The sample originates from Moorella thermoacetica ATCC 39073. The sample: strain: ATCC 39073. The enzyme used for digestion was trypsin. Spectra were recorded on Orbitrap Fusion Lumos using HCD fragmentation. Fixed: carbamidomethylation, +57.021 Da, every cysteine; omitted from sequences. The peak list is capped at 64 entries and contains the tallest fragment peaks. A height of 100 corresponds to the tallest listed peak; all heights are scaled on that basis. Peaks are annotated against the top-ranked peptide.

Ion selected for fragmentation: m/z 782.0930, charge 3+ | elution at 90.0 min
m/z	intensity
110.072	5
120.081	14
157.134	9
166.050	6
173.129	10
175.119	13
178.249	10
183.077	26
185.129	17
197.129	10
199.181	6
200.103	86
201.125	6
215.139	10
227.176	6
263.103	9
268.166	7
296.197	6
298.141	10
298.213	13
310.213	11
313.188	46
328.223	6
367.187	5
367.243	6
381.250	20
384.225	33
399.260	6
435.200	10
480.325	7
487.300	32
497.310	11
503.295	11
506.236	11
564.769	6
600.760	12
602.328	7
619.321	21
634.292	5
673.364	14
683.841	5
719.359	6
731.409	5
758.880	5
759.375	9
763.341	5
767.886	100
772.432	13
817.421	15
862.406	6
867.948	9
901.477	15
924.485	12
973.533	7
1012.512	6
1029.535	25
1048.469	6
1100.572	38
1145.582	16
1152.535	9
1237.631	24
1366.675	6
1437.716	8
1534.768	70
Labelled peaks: {"110.072": "imm H", "157.134": "internal IA-CO", "173.129": "internal TV-CO", "175.119": "y1+", "183.077": "b2-NH3+", "185.129": "internal IA", "197.129": "internal VP", "199.181": "internal II-CO", "200.103": "b2+", "201.125": "internal TV", "215.139": "internal IT", "227.176": "internal II", "268.166": "internal VPA", "298.141": "internal PAE", "298.213": "internal IAI", "310.213": "internal IIT-H2O", "313.188": "b3+", "328.223": "internal IIT", "384.225": "b4+", "399.260": "internal AIIT", "435.200": "internal PAEH", "487.300": "y4+", "497.310": "b5+", "506.236": "internal PAEHA", "602.328": "y5+", "619.321": "y11++", "634.292": "internal PAEHAQ", "673.364": "y6+", "683.841": "y12++", "719.359": "y13++", "758.880": "y14-H2O++", "759.375": "y14-NH3++", "767.886": "y14++", "772.432": "y7+", "817.421": "y15++", "867.948": "y16++", "901.477": "y8+", "924.485": "y17++", "1012.512": "y9-NH3+", "1029.535": "y9+", "1100.572": "y10+", "1237.631": "y11+", "1366.675": "y12+", "1437.716": "y13+", "1534.768": "y14+"}
Top candidate: AQIAIITVPAEHAQEVADQLAR (confident)
PTMs: none | Molecular formula: C102H170N30O33 | Calculated monoisotopic mass: 2343.2547 Da | Intensity explained: 83%